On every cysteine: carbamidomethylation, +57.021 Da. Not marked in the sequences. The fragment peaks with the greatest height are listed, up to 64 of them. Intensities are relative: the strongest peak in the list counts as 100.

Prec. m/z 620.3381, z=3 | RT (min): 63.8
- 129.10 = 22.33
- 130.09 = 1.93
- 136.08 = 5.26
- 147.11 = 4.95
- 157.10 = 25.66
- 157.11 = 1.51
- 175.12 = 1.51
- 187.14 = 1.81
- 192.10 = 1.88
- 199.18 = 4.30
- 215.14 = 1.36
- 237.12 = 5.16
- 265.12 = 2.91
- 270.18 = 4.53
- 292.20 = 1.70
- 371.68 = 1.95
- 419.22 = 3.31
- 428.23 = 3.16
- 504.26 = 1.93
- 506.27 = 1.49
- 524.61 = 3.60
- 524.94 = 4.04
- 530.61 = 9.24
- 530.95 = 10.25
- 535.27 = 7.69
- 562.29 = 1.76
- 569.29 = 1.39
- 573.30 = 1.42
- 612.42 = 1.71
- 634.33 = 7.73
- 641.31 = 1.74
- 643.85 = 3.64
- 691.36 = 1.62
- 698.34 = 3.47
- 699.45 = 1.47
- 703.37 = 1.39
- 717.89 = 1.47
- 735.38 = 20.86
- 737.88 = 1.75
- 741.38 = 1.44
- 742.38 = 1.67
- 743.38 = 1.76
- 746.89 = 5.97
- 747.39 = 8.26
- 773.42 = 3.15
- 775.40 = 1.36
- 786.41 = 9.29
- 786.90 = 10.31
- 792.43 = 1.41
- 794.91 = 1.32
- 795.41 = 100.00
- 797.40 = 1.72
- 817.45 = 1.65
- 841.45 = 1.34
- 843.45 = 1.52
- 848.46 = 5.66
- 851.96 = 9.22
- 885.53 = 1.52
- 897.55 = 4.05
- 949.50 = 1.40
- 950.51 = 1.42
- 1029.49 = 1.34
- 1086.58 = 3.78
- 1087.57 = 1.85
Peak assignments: 129.10 -> a_1, 136.08 -> imm(Y), 157.10 -> b_1, 157.11 -> y_1-H2O, 175.12 -> y_1, 187.14 -> int TI-CO, 215.14 -> int TI, 270.18 -> b_2, 504.26 -> int PSYR, 506.27 -> b_8 2+, 530.61 -> y_13 3+, 530.95 -> y_13 3+ M+1, 535.27 -> y_4, 634.33 -> y_5, 703.37 -> y_11 2+, 735.38 -> y_6, 737.88 -> y_12-H2O 2+, 746.89 -> y_12 2+, 747.39 -> y_12 2+ M+1, 786.41 -> b_13 2+, 786.90 -> y_13-NH3 2+, 795.41 -> y_13 2+, 843.45 -> y_14-NH3 2+, 848.46 -> y_7, 851.96 -> y_14 2+, 949.50 -> y_8, 950.51 -> y_8 M+1, 1086.58 -> y_9
Interpretation: (+43.01)-LLPSYRHTITVSCLR (confident, 99%)
Elemental formula: C81H135N25O23S; Calculated mass: 1857.9883 Da; Explained intensity: 77%; Bonds covered: 12 of 14; Source protein: Transcription initiation factor TFIID subunit 2 (TAF2, Q6P1X5); Residues: 842-856; Taxon: Homo sapiens; Neutral mass: 1857.992 Da; Order not shown by the fragments: Y5-R6, S12-C13

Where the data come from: The sample analysed here came from Homo sapiens. Recorded for this sample: strain: U2OS; treatment: hydroxyurea; time: 2 h; extract: His10-SUMO-2 conjugate purification (denaturing). enzyme=trypsin. Fragmentation was done with HCD.